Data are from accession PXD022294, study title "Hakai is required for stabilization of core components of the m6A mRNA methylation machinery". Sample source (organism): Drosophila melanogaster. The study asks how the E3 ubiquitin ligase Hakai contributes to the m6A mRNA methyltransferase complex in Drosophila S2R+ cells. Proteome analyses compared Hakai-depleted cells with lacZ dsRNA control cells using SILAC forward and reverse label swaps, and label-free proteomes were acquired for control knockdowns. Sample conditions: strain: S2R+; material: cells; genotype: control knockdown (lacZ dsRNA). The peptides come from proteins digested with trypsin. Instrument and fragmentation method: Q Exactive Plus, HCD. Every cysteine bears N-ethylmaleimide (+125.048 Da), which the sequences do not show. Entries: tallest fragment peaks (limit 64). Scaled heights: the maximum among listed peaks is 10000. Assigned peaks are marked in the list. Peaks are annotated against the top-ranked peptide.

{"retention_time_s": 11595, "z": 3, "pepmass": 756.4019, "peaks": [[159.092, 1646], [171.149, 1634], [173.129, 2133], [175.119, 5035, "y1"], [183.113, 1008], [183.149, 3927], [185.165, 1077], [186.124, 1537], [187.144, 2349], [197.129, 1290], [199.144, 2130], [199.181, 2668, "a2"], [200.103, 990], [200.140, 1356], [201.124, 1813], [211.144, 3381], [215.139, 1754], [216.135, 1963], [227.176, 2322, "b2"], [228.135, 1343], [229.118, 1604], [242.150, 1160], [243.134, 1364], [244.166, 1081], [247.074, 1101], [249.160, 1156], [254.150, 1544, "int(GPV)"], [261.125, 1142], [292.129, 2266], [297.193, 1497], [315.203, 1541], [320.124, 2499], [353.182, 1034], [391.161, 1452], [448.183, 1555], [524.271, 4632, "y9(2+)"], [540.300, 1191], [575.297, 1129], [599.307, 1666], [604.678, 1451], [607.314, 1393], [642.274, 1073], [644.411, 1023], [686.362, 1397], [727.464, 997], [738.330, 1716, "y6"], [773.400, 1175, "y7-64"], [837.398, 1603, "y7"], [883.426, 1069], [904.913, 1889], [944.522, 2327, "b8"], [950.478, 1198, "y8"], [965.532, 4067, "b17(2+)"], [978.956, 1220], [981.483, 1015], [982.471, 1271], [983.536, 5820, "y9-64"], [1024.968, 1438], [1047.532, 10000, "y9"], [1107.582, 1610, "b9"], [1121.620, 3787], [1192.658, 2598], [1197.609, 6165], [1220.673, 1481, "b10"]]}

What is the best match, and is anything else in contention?
ILGKQFEQYLPLVM[Oxidation]GPVM[Dioxidation]R
Certainty: probable